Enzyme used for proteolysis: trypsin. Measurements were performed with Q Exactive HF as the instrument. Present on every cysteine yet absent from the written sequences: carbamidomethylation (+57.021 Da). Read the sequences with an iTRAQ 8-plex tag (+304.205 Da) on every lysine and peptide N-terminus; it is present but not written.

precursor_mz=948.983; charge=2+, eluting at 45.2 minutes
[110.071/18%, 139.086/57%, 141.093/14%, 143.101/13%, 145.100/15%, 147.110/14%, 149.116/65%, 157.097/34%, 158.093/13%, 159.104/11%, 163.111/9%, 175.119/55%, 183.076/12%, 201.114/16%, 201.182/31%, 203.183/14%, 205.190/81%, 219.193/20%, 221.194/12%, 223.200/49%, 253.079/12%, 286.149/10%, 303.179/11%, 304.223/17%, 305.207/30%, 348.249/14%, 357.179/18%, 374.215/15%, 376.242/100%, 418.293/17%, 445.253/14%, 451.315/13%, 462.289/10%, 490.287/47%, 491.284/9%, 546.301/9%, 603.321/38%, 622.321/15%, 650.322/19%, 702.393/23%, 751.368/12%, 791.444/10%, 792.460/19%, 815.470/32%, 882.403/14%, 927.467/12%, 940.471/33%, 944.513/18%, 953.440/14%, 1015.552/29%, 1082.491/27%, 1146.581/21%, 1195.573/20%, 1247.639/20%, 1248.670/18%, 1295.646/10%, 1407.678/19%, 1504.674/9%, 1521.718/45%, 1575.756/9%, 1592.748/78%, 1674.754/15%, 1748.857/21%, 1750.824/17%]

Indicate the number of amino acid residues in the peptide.
The peptide is 16 residues long.

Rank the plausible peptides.
ANCTMAELVGTAAGAR (0.99)

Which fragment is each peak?
175.119 [y1]; 303.179 [y3]; 374.215 [y4]; 445.253 [y5]; 546.301 [y6]; 603.321 [y7]; 702.393 [y8]; 815.470 [y9]; 944.513 [y10]; 1015.552 [y11]; 1146.581 [y12]; 1247.639 [y13]; 1407.678 [y14]; 1521.718 [y15]; 376.242 [b1]; 490.287 [b2]; 650.322 [b3]; 751.368 [b4]; 882.403 [b5]; 953.440 [b6]; 1082.491 [b7]; 1195.573 [b8]; 158.093 [y1-NH3]; 286.149 [y3-NH3]; 1504.674 [y15-NH3]; 348.249 [a1]; 462.289 [a2]; 622.321 [a3]; 940.471 [precursor-NH3++]; 157.097 [internal VG]

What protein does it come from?
Gamma-interferon-inducible lysosomal thiol reductase (C7M84_018780, A0A423SGN1), residues 110 to 125.

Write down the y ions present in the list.
y1, y3, y4, y5, y6, y7, y8, y9, y10, y11, y12, y13, y14 and y15.

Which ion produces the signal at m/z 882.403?
Ion: b5. m/z: 882.403. Corresponds to the first 5 residues (ANCTM), charge 1+.

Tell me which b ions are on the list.
b1, b2, b3, b4, b5, b6, b7 and b8.